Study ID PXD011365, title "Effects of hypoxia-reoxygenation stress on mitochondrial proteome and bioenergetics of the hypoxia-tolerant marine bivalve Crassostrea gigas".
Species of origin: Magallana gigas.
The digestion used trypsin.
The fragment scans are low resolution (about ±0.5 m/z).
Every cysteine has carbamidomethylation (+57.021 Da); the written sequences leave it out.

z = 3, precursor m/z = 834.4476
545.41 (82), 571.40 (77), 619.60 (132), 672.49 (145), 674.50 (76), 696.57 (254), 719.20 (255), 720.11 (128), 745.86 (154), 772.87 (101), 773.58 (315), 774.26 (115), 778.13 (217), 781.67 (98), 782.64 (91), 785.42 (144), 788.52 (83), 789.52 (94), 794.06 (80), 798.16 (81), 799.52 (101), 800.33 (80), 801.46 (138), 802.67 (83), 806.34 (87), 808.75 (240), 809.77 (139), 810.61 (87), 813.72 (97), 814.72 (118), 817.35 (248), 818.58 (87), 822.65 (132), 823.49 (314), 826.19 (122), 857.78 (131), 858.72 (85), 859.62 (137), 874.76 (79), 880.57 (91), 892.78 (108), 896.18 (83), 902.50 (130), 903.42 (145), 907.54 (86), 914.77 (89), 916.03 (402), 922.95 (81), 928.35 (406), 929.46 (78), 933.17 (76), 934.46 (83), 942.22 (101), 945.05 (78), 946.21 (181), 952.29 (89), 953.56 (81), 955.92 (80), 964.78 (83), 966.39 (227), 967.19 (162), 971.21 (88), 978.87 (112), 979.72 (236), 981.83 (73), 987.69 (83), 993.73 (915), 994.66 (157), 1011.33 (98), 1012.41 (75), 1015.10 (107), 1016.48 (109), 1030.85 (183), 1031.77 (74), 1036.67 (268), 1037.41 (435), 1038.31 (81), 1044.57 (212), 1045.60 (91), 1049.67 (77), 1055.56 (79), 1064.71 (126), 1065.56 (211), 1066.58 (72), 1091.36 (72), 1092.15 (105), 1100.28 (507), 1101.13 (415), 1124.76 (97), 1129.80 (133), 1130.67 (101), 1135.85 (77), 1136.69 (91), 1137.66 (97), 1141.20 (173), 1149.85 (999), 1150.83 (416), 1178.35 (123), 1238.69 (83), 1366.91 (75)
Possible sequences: {"VPLSTVLATEILQAYNNEGNAVGK": "probable"}
Mods: none
Formula: C110H181N29O37
Theoretical neutral mass: 2500.3173 Da
Mass error: +1.5 ppm
Explained intensity: 21%
Bonds covered: 13 of 23
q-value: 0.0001
Precursor neutral mass: 2500.321 Da
Stretches of unproven order: V1-E10, G19-N20
Peak annotations: 1149.85 b22^2+, 1100.28 b21^2+, 719.20 b14^2+, 1065.56 y10, 745.86 y14^2+, 619.60 b12^2+, 902.50 y9, 1064.71 b20^2+, 1178.35 b23^2+, 1124.76 b11, 1136.69 y11, 914.77 b17^2+, 788.52 y8, 545.41 y6, 1055.56 b20-18^2+, 1066.58 y10 isotope